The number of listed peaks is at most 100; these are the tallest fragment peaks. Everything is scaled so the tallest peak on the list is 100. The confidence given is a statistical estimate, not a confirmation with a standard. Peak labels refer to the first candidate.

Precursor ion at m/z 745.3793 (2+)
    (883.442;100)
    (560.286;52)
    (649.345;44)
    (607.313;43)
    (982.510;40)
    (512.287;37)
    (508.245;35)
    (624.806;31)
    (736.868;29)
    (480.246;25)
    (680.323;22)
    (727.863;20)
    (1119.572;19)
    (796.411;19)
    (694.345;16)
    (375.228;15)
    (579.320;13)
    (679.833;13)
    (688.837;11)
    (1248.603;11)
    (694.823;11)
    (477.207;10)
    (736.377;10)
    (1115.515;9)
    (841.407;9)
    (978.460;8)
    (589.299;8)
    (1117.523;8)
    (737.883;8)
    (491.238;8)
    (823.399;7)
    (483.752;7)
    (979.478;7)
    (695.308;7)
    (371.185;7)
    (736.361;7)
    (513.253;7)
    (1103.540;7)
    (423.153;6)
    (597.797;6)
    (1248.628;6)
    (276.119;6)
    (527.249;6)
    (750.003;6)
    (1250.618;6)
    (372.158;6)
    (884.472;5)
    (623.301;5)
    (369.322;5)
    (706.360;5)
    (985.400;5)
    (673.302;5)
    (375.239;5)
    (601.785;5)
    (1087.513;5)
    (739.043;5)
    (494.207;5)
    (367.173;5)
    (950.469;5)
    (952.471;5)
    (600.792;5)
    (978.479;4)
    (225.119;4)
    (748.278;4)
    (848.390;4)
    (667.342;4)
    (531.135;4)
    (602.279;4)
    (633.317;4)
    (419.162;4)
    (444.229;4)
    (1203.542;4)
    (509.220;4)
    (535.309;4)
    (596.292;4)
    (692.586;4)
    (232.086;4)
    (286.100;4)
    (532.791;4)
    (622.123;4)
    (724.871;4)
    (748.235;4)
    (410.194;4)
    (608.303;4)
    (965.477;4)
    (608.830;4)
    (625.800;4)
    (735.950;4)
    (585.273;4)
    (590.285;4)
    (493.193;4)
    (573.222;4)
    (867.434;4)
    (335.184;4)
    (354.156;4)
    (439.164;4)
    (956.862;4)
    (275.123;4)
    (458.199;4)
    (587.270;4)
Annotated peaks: y3 at 375.228 | y4 at 512.287 | y5 at 649.345 | y6 at 796.411 | y7 at 883.442 | y8 at 982.510 | y9 at 1119.572 | y9^2+ at 560.286 | y10 at 1248.603 | y10^2+ at 624.806 | y11^2+ at 688.837 | b3 at 371.185 | b4 at 508.245 | b5 at 607.313 | b6 at 694.345 | b7 at 841.407 | b8 at 978.460 | b9 at 1115.515 | b10^2+ at 601.785 | y8-NH3 at 965.477 | y11-H2O^2+ at 679.833 | y11-NH3^2+ at 680.323 | b2-NH3 at 225.119 | b5-H2O at 589.299 | b5-NH3 at 590.285 | b7-H2O at 823.399 | a5 at 579.320 | a8 at 950.469 | prec-H2O^2+ at 736.377 | prec-NH3^2+ at 736.868 | HH internal at 275.123 | SFHH internal at 509.220
Ranking:
1) LQEHVSFHHSIR - 99%
Mods: none | Calculated mass: 1488.7586 Da | Explained intensity: 63% | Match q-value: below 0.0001

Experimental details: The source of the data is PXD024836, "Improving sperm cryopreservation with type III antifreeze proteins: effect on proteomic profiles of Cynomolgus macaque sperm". The sample: organism: Macaca fascicularis; material: sperm. The proteins underwent trypsin digestion. Spectra were acquired on timsTOF Pro.